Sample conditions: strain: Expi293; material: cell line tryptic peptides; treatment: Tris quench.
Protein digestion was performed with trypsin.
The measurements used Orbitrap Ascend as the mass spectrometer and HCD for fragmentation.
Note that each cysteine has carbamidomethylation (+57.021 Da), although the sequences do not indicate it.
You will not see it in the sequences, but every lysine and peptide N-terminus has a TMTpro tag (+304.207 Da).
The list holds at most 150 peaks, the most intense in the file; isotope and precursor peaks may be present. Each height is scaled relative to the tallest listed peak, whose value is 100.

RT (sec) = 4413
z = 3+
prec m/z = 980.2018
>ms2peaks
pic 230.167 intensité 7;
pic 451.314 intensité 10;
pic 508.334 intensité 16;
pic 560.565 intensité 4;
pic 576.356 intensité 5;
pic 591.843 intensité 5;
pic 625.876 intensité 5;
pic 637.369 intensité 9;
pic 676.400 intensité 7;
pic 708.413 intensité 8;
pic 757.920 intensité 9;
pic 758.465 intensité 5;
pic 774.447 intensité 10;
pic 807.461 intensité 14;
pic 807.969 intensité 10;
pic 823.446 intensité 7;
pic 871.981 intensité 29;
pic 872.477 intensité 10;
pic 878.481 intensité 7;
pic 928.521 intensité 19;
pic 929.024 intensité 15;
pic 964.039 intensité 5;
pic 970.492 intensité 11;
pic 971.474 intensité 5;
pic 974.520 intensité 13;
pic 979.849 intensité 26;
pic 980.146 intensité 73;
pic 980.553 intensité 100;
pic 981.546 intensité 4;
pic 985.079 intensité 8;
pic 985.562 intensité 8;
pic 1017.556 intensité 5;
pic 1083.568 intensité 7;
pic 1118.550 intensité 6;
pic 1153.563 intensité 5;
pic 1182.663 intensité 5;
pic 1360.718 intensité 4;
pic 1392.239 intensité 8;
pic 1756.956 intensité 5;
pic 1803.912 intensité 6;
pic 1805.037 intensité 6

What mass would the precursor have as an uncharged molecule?
It comes to 2937.584 Da, via (m/z − 1.00728) × 3.

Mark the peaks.
y1+ +K	451.314
y2+ +G	508.334
y3+ +E	637.369
y4+ +A	708.413
y5+ +D	823.446
y6+ +M[Oxidation]	970.492
y7+ +L	1083.568
b5++	576.356
b6++ +V	625.876
b7++ +T	676.400
b8++ +Y	757.920
b9++ +V	807.461
b10++ +E	871.981
b11++ +L	928.521
b12++ +L	985.079
parent-NH3+++	974.520
b9++ isotope	807.969
b10++ isotope	872.477
b11++ isotope	929.024

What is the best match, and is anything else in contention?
{"EKVGEVTYVELLM[Oxidation]DAEGK": 0.99}